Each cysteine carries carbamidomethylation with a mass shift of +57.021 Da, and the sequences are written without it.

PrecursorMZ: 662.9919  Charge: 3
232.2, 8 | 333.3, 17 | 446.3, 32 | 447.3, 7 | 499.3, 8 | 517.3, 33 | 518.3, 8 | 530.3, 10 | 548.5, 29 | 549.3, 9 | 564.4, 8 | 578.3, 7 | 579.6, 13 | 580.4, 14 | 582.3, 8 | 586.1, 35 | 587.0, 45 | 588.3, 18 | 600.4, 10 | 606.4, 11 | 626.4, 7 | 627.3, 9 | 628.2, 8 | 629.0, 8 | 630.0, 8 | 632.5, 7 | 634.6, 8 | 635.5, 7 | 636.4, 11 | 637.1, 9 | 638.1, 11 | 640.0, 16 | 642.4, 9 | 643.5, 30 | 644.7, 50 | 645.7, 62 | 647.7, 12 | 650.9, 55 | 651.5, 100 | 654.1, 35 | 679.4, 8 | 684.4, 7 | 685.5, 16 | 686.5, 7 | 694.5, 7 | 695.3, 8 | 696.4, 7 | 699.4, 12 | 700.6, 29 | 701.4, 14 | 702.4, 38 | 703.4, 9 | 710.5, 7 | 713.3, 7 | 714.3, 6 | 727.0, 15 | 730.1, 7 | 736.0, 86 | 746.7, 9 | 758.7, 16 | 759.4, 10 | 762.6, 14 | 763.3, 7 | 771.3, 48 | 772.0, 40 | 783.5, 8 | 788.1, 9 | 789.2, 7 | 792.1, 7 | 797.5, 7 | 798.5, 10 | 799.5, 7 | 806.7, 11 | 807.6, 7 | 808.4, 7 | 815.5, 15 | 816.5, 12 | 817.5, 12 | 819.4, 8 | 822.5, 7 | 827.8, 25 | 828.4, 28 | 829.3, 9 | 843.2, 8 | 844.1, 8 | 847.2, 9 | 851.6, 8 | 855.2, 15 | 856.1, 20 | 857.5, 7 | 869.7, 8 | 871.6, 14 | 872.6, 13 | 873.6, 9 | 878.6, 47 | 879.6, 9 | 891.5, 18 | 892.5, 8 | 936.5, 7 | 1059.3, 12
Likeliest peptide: ENNNQLCADLLNAALTGR
Posterior probability: 99%
Alternatives: none
Explained intensity: 37%
Interpreted peaks:
| m/z | ion |
|---|---|
| 232.2 | y2 |
| 333.3 | y3 |
| 446.3 | y4 |
| 517.3 | y5 |
| 588.3 | y6 |
| 702.4 | y7 |
| 815.5 | y8 |
| 638.1 | y12++ |
| 694.5 | y13++ |
| 758.7 | y14++ |
| 713.3 | b6 |
| 1059.3 | b9 |
| 530.3 | b9++ |
| 587.0 | b10++ |
| 643.5 | b11++ |
| 736.0 | b13++ |
| 771.3 | b14++ |
| 827.8 | b15++ |
| 878.6 | b16++ |
| 499.3 | y5-H2O |
| 684.4 | y7-H2O |
| 797.5 | y8-H2O |
| 798.5 | y8-NH3 |
| 582.3 | b5-H2O |
| 695.3 | b6-H2O |
| 727.0 | b13-H2O++ |
| 447.3 | y4 iso1 |
| 518.3 | y5 iso1 |
| 703.4 | y7 iso1 |
| 799.5 | y8-NH3 iso1 |

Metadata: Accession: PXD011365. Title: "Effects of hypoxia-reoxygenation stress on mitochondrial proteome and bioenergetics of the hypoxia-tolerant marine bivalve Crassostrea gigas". Sample species: Magallana gigas. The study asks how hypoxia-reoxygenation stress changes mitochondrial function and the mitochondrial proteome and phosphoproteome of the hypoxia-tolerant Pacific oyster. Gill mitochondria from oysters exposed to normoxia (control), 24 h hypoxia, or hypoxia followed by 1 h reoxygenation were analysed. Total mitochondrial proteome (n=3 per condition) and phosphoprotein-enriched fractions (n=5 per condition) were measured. Recorded for this sample: material: gill mitochondria; extract: phosphoprotein-enriched mitochondrial proteins. Enzyme: trypsin. The fragment scans are low resolution (about ±0.5 m/z).